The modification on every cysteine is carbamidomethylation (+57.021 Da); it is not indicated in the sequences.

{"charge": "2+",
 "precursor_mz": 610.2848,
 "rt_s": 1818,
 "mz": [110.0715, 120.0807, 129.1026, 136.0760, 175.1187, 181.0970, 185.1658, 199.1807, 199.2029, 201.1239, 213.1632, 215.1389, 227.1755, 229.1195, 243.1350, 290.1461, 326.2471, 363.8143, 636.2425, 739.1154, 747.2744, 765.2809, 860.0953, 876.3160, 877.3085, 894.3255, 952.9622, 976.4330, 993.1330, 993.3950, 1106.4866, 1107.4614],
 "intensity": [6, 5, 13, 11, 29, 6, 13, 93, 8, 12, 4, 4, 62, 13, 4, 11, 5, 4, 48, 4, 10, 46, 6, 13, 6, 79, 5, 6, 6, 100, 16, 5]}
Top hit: LLVEEGCEDR
ID confidence: 0.99
Elemental formula: C49H82N14O20S
Monoisotopic mass: 1218.5551 Da
Matched intensity: 83%
Bond coverage: 7 of 9
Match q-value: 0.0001
Species: Homo sapiens
Precursor neutral mass: 1218.555 Da
Labelled peaks:
175.1187: y1
290.1461: y2
636.2425: y5
765.2809: y6
894.3255: y7
993.3950: y8
1106.4866: y9
227.1755: b2
326.2471: b3
747.2744: y6-H2O
876.3160: y7-H2O
877.3085: y7-NH3
199.1807: a2
201.1239: internal VE-CO
229.1195: internal VE

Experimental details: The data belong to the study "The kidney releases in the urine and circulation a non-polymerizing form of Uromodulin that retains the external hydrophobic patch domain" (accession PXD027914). The biological source of the sample is Homo sapiens. Sample conditions: material: urine; method: Orbitrap Exploris 480, FAIMS 3 compensation voltages, 180 min gradient. Cleavage enzyme: trypsin. Peptide fragmentation: HCD.